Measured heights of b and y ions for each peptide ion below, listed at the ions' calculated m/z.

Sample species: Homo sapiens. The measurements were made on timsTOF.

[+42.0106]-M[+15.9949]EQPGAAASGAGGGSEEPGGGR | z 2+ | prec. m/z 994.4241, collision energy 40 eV
443.236   1000 [y5]; 447.154   362 [b3]; 544.207   244 [b4]; 572.279   662 [y6]; 601.229   394 [b5];
672.266   441 [b6]; 701.321   331 [y7]; 743.303   748 [b7]; 814.340   590 [b8]; 845.375   276 [y9];
959.418   260 [y11]; 1030.455   276 [y12]; 1087.476   512 [y13]; 1174.508   472 [y14]; 1245.545   606 [y15];
1316.583   543 [y16]; 1541.694   339 [y19]; 1545.612   504 [b17]

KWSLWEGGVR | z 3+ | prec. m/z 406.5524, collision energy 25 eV
315.182   284 [b2]; 331.209   449 [y3]; 388.230   1000 [y4]; 402.214   239 [b3]; 515.298   580 [b4];
517.273   608 [y5]; 545.277   369 [y9(2+)]; 701.377   369 [b5]; 703.352   369 [y6]

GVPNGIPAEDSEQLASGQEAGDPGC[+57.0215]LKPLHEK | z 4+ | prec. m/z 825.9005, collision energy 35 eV
368.193   157 [b4]; 413.214   563 [y3]; 425.214   726 [b5]; 538.298   1000 [b6]; 589.821   548 [y10(2+)];
623.351   421 [y5]; 635.351   294 [b7]; 647.335   294 [y11(2+)]; 675.845   528 [y12(2+)]; 711.364   498 [y13(2+)];
751.446   223 [y6]; 775.885   401 [y14(2+)]; 839.914   391 [y15(2+)]; 868.425   442 [y16(2+)]; 911.941   421 [y17(2+)];
947.460   335 [y18(2+)]; 1004.002   625 [y19(2+)]; 1037.490   193 [b11]; 1176.068   437 [y22(2+)]; 1178.635   442 [y10];
1293.662   401 [y11]; 1294.591   264 [b13]; 1350.683   264 [y12]; 1382.148   330 [y26(2+)]; 1407.675   563 [b14]

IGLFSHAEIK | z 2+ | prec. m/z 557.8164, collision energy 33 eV
260.197   333 [y2]; 284.197   493 [b3]; 389.239   343 [y3]; 431.265   280 [b4]; 460.277   372 [y4];
518.297   232 [b5]; 597.336   1000 [y5]; 655.356   425 [b6]; 684.367   701 [y6]; 726.393   324 [b7];
831.436   338 [y7]; 855.436   464 [b8]; 944.520   411 [y8]; 968.520   261 [b9]; 1001.541   879 [y9]

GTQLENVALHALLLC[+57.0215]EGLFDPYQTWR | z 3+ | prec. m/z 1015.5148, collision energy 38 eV
287.135   224 [b3]; 361.198   333 [y2]; 462.246   215 [y3]; 529.262   196 [b5]; 567.799   292 [b11(2+)];
590.305   543 [y4]; 624.341   393 [b12(2+)]; 641.814   324 [y10(2+)]; 643.305   429 [b6]; 680.883   475 [b13(2+)];
706.336   320 [y11(2+)]; 737.425   333 [b14(2+)]; 742.373   384 [b7]; 753.368   123 [y5]; 786.351   835 [y12(2+)];
817.440   584 [b15(2+)]; 842.893   411 [y13(2+)]; 850.421   708 [y6]; 910.472   132 [b17(2+)]; 965.448   201 [y7];
967.014   525 [b18(2+)]; 1040.548   329 [b19(2+)]; 1060.025   571 [y17(2+)]; 1098.062   425 [b20(2+)]; 1112.516   484 [y8];
1116.567   114 [y18(2+)]; 1152.086   1000 [y19(2+)]; 1201.620   233 [y20(2+)]; 1225.600   525 [y9]; 1228.120   365 [b22(2+)];
1247.674   265 [b12]; 1282.621   132 [y10]; 1292.149   411 [b23(2+)]; 1323.163   534 [y22(2+)]; 1342.673   201 [b24(2+)];
1360.758   215 [b13]; 1411.664   100 [y11]; 1435.713   361 [b25(2+)]; 1473.842   183 [b14]; 1571.695   324 [y12];
1633.873   137 [b15]

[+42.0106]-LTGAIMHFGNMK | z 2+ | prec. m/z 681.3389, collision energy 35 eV
314.171   698 [b3]; 385.208   255 [b4]; 498.292   765 [b5]; 596.286   826 [y5]; 864.385   342 [y7];
970.482   362 [b9]; 977.470   1000 [y8]; 1048.507   235 [y9]; 1215.565   309 [b11]

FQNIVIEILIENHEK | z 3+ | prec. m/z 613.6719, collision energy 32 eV
276.134   238 [b2]; 385.196   611 [y6(2+)]; 390.177   800 [b3]; 413.214   411 [y3]; 498.280   292 [y8(2+)];
503.261   541 [b4]; 527.257   794 [y4]; 562.801   741 [y9(2+)]; 602.330   713 [b5]; 619.343   665 [y10(2+)];
656.300   195 [y5]; 668.877   870 [y11(2+)]; 715.414   330 [b6]; 725.419   432 [y12(2+)]; 769.384   519 [y6];
782.430   687 [b13(2+)]; 782.441   395 [y13(2+)]; 844.456   286 [b7]; 846.470   449 [y14(2+)]; 882.468   1000 [y7];
957.540   416 [b8]; 995.552   449 [y8]; 1070.625   216 [b9]; 1124.595   346 [y9]; 1237.679   249 [y10];
1336.747   178 [y11]

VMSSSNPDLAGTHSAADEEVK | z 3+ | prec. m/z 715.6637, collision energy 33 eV
504.266   246 [y4]; 572.267   701 [y11(2+)]; 606.255   524 [b6]; 619.293   535 [y5]; 664.328   497 [y13(2+)];
690.330   513 [y6]; 761.368   267 [y7]; 770.368   562 [y15(2+)]; 827.389   449 [y16(2+)]; 870.905   166 [y17(2+)];
914.421   471 [y18(2+)]; 957.937   1000 [y19(2+)]; 1023.458   332 [y20(2+)]; 1143.528   203 [y11]; 1214.565   208 [y12];
1327.649   155 [y13]

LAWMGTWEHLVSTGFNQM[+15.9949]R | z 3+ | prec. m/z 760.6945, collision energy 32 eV
371.208   312 [b3]; 450.213   477 [y3]; 478.716   415 [y8(2+)]; 502.248   250 [b4]; 556.753   1000 [b9(2+)];
559.270   307 [b5]; 564.256   415 [y4]; 613.295   727 [b10(2+)]; 653.322   415 [y11(2+)]; 662.829   773 [b11(2+)];
706.345   659 [b12(2+)]; 711.324   511 [y5]; 717.843   534 [y12(2+)]; 756.869   773 [b13(2+)]; 768.346   489 [y6];
810.883   551 [y13(2+)]; 846.397   335 [b7]; 861.407   659 [y14(2+)]; 869.393   239 [y7]; 889.918   710 [y15(2+)];
955.438   727 [y16(2+)]; 956.425   438 [y8]; 975.439   159 [b8]; 1048.477   608 [y17(2+)]; 1053.482   511 [b18(2+)];
1055.494   341 [y9]; 1083.996   369 [y18(2+)]; 1112.498   233 [b9]; 1168.578   295 [y10]; 1411.683   295 [b12]

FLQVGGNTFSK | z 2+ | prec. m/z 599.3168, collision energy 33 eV
234.145   48 [y2]; 261.160   85 [b2]; 381.213   90 [y3]; 389.218   159 [b3]; 482.261   76 [y4];
488.287   100 [b4]; 545.308   36 [b5]; 596.304   94 [y5]; 653.325   113 [y6]; 710.347   1000 [y7];
809.415   514 [y8]; 817.420   41 [b8]; 937.474   372 [y9]; 1050.558   59 [y10]

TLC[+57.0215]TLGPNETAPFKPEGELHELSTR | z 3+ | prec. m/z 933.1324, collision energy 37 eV
375.170   265 [b3]; 476.217   441 [b4]; 476.283   477 [y4]; 589.301   888 [b5]; 634.318   459 [y11(2+)];
646.323   318 [b6]; 698.365   547 [y12(2+)]; 743.376   276 [b7]; 820.426   1000 [y14(2+)]; 855.944   429 [y15(2+)];
1076.537   424 [y19(2+)]; 1105.048   670 [y20(2+)]; 1161.557   535 [b21(2+)]; 1161.590   800 [y21(2+)]; 1212.114   688 [y22(2+)];
1292.129   594 [y23(2+)]

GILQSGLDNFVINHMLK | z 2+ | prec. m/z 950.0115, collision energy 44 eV
391.237   600 [y3]; 412.255   336 [b4]; 528.296   464 [y4]; 642.339   720 [y5]; 755.423   1000 [y6];
784.420   368 [b8]; 854.492   576 [y7]; 1001.560   376 [y8]; 1045.531   600 [b10]; 1115.603   480 [y9];
1343.714   296 [y11]; 1400.735   496 [y12]

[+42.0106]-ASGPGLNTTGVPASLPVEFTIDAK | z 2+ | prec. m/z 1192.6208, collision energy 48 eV
333.177   448 [y3]; 446.261   1000 [y4]; 525.267   302 [b6]; 547.309   260 [y5]; 639.310   219 [b7];
694.377   370 [y6]; 740.357   443 [b8]; 823.420   109 [y7]; 841.405   224 [b9]; 898.427   281 [b10];
997.495   229 [b11]; 1019.541   203 [y9]; 1290.694   339 [y12]; 1365.701   323 [b15]; 1387.747   182 [y13]